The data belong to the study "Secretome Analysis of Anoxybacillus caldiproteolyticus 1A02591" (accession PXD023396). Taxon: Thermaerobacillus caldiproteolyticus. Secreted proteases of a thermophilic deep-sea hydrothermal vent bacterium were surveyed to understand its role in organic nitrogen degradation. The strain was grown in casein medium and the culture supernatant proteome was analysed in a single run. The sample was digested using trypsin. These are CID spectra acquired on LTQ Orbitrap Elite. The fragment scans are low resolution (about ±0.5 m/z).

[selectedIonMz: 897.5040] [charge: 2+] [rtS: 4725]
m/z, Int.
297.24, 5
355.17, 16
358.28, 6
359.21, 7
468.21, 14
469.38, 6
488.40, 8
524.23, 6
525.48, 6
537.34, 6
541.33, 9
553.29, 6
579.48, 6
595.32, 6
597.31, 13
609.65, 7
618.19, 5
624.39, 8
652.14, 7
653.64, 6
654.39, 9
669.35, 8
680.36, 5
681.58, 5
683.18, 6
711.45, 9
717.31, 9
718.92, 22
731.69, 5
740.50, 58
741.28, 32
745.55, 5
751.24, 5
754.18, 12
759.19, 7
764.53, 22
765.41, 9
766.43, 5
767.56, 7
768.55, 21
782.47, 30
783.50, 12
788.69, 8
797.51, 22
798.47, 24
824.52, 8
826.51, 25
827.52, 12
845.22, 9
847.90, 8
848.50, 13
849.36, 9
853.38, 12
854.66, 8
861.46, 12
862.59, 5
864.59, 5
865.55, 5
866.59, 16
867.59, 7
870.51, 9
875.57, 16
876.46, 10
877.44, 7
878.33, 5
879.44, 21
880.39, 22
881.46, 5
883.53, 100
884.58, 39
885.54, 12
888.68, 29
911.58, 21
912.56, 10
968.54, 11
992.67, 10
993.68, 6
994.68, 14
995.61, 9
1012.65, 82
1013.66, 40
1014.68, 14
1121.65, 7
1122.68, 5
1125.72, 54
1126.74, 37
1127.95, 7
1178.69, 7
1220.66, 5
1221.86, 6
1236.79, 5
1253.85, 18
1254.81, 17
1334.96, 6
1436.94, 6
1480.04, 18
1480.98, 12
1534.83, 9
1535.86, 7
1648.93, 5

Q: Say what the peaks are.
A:
* 359.21 = y3 +VIK
* 488.40 = y4 +E
* 826.51 = y7 +PLQ
* 883.53 = y8 +G
* 1012.65 = y9 +E
* 1125.72 = y10 +I
* 1253.85 = y11 +K
* 1480.04 = y13 +PE
* 740.50 = y13^2
* 797.51 = y14^2 +N
* 541.33 = b5
* 669.35 = b6 +K
* 782.47 = b7 +I
* 911.58 = b8 +E
* 968.54 = b9 +G
* 1178.69 = b11 +PL
* 1534.83 = b14 +QEV
* 711.45 = y6-H2O
* 865.55 = y8-H2O
* 866.59 = y8-NH3
* 994.68 = y9-H2O
* 1236.79 = y11-NH3
* 297.24 = b3-H2O
* 524.23 = b5-NH3
* 764.53 = b7-H2O
* 888.68 = p-H2O^2
* 783.50 = b7 M+1
* 827.52 = y7 M+1
* 867.59 = y8-NH3 M+1
* 884.58 = y8 M+1
* 912.56 = b8 M+1
* 1013.66 = y9 M+1
* 1126.74 = y10 M+1
* 1254.81 = y11 M+1
* 1480.98 = y13 M+1
* 1535.86 = b14 M+1

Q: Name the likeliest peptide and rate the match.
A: VTNPEKIEGPLQEVIK
Confidence in the match: secure

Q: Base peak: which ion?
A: Peak m/z 883.53 -> y8: the last 8 residues (GPLQEVIK), charge 1+.

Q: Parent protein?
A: Malate dehydrogenase (Oxaloacetate-decarboxylating) (HNR31_000546, A0A7V9Z4C8), residues 239 to 254.